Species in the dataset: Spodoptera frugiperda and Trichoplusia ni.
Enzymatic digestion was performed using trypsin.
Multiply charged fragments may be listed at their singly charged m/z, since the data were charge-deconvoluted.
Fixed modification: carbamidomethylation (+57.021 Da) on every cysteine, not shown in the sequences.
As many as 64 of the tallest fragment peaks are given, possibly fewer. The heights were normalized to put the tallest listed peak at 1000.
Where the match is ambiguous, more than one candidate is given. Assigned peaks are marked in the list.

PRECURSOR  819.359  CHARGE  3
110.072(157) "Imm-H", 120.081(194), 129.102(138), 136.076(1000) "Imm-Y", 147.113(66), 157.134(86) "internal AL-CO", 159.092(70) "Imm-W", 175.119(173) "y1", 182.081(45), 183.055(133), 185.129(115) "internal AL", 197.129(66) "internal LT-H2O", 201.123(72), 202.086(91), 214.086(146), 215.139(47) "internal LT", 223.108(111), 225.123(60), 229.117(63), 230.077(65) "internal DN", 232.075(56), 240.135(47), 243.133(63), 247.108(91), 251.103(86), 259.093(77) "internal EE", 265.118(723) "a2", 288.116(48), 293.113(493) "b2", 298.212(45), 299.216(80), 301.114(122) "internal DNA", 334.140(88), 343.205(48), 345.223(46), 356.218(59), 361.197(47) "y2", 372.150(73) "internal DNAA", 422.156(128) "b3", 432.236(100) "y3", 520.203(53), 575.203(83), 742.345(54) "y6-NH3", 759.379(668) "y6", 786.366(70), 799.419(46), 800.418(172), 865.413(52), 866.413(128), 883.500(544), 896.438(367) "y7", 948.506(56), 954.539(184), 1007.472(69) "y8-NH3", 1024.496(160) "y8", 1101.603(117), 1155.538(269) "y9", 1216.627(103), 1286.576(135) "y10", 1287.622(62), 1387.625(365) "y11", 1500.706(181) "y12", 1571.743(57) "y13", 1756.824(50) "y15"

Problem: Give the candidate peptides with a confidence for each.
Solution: YEEYDNAALTMMQHPTEAWR
Probability: 99%

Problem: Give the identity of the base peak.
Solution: The identity of the m/z 136.076 peak is Imm-Y: the immonium ion of tyrosine.

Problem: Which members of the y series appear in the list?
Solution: y1, y2, y3, y6, y7, y8, y9, y10, y11, y12, y13 and y15.